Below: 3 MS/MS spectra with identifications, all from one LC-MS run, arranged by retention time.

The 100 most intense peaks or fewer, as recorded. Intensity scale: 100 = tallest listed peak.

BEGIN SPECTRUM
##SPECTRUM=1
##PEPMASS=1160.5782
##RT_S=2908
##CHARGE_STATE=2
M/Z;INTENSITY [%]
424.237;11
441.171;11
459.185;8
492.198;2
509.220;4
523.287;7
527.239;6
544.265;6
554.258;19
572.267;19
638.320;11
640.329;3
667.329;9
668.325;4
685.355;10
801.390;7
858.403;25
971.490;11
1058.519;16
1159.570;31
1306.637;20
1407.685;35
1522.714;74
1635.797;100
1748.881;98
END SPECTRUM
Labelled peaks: 441.171 is b(4)-H2O+, 459.185 is b(4)+, 523.287 is y(5)+, 554.258 is b(5)-H2O+, 572.267 is b(5)+, 638.320 is y(6)+, 685.355 is b(6)+, 858.403 is y(8)+, 971.490 is y(9)+, 1058.519 is y(10)+, 1306.637 is y(12)+, 1407.685 is y(13)+, 1522.714 is y(14)+, 1635.797 is y(15)+, 1748.881 is y(16)+
Peptide: ENTNIIIDTFTSLGYDVYGGK (confidence 99%)
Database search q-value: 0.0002
Stretches of unproven order: E1-N4, F10-T11, G14-Y15, V17-K21

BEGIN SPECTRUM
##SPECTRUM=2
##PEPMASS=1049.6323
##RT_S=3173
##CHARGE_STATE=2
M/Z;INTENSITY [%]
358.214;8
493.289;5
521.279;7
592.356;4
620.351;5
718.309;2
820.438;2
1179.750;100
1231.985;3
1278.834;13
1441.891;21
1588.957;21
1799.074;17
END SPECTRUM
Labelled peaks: 358.214 is int(PLF), 521.279 is int(PLFY), 620.351 is int(PLFYV), 820.438 is b(6)+, 1179.750 is y(11)+, 1278.834 is y(12)+, 1441.891 is y(13)+, 1588.957 is y(14)+, 1799.074 is y(16)+
Peptide: WLPLFYVPSLVVLPLSVR (confidence 90%)
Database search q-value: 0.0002
Stretches of unproven order: W1-L2, P3-L4, P8-R18

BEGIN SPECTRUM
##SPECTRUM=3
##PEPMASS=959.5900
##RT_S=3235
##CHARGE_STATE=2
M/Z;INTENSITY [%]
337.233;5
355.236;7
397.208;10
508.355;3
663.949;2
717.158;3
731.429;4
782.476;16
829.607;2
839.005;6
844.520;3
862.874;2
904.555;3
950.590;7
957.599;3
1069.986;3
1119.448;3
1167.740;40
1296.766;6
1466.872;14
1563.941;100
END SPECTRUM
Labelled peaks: 355.236 is b(3)+, 397.208 is int(PGLE), 731.429 is y(7)+, 782.476 is y(15)++, 839.005 is y(16)++, 844.520 is y(8)+, 950.590 is precursor-H2O++, 957.599 is y(9)+, 1167.740 is y(11)+, 1296.766 is y(12)+, 1466.872 is y(14)+, 1563.941 is y(15)+
Peptide: QILPGLEPLLLALSEIAK (confidence 90%)
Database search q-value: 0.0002
Stretches of unproven order: Q1-I2, G5-L6, P8-L9, A12-K18

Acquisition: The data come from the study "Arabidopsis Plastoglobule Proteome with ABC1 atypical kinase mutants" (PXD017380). Source species: Arabidopsis thaliana. Digested with trypsin. The instrument was Q Exactive.